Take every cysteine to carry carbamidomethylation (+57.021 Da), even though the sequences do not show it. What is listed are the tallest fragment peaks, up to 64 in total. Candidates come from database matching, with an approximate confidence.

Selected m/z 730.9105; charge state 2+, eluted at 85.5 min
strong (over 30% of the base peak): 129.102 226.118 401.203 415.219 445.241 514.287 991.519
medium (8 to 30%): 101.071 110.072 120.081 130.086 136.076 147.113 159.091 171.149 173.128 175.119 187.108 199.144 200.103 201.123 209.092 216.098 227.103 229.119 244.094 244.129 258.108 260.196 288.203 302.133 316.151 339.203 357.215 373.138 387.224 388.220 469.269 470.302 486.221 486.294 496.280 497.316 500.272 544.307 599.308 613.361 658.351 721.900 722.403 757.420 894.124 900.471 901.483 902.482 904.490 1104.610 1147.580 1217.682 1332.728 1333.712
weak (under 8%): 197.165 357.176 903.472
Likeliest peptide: KDILSFVNVGPGSK
Confidence in the match: 99%
Runners-up: nothing close
Modifications: none; Formula: C66H109N17O20; Theoretical neutral mass: 1459.8035 Da; Error: +2.0 ppm; Measured neutral mass: 1459.806 Da; Cleavage: one end was not made by the enzyme; Order not fixed by the main ion series: P11-S13
Peak identities: 120.081: imm F | 129.102: y1-H2O | 130.086: y1-NH3 | 147.113: y1 | 226.118: b2-H2O | 227.103: b2-NH3 | 244.129: b2 | 339.203: b3-H2O | 357.215: b3 | 388.220: y4 | 445.241: y5 | 470.302: b4 | 500.272: b9-NH3^2+ | 544.307: y6 | 658.351: y7 | 721.900: parent-H2O^2+ | 722.403: parent-NH3^2+ | 757.420: y8 | 900.471: b8-NH3 | 904.490: y9 | 991.519: y10 | 1104.610: y11 | 1217.682: y12 | 1332.728: y13

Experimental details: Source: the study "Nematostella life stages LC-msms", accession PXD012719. Source species: Nematostella vectensis. Protease for the digest: trypsin. The peptide ions were fragmented by HCD; the mass spectrometer was Q Exactive.